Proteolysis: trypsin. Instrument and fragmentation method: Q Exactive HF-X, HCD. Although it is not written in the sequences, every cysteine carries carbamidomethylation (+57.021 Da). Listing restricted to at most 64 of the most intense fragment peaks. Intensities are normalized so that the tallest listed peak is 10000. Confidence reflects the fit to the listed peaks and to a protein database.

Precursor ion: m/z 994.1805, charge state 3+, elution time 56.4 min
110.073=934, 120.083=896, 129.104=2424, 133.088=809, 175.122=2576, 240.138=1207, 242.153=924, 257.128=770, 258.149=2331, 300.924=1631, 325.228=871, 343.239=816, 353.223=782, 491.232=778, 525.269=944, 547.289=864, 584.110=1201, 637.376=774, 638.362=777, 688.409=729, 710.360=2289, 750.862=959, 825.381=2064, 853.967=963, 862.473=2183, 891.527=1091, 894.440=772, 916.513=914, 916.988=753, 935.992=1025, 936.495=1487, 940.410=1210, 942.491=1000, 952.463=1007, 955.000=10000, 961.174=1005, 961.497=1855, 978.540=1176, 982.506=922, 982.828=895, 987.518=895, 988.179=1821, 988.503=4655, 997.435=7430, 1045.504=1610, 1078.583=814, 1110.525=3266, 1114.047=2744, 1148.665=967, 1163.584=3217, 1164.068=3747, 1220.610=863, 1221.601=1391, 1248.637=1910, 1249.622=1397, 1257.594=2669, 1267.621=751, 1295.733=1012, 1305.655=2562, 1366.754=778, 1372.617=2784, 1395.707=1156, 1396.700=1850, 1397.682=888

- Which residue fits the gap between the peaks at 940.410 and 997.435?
  The spacing comes out at 57.025. That corresponds to glycine (G), residue mass 57.021.

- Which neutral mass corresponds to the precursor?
  Taking the proton mass 1.00728 off the m/z and then multiplying by 3 gives 2979.520 Da.

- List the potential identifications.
  VGTLNGIVHSVAFANKDFLGDDYSAVDR
Estimated probability: 0.99

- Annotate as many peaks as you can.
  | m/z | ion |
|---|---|
| 997.435 | y9 |
| 988.503 | prec-NH3+++ |
| 1110.525 | y10 |
| 1163.584 | y21++ |
| 1372.617 | y12 |
| 1114.047 | y20++ |
| 1257.594 | y11 |
| 175.122 | y1 |
| 1305.655 | y24++ |
| 129.104 | a2 |
| 258.149 | b3 |
| 710.360 | y6 |
| 862.473 | b17++ |
| 825.381 | y7 |
| 1248.637 | y23++ |
| 988.179 | prec-H2O+++ |
| 1045.504 | y19++ |
| 936.495 | b18++ isotope |
| 940.410 | y8 |
| 240.138 | b3-H2O |
| 978.540 | b10 |
| 891.527 | b9 |
| 935.992 | b18++ |
| 1295.733 | b13 |
| 952.463 | y17++ |
| 1148.665 | b12 |
| 853.967 | b17-NH3++ |
| 750.862 | y13++ |
| 525.269 | b6-NH3 |
| 110.073 | Imm-H |
| 120.083 | Imm-F |
| 547.289 | y5 |
| 1078.583 | b21++ |
| 353.223 | b4-H2O |
| 1366.754 | b14 |
| 638.362 | b7-NH3 |
| 637.376 | b7-H2O |

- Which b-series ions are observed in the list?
  b3, b9, b10, b12, b13, b14, b17, b18 and b21.

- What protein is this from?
  Enoyl-[acyl-carrier-protein] reductase [NADH] (fabI, A0A1D2KV25, Brochothrix thermosphacta), residues 87 to 114.

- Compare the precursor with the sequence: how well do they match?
  The theoretical value, m/z 994.1648, yields a relative error of +15.8 ppm.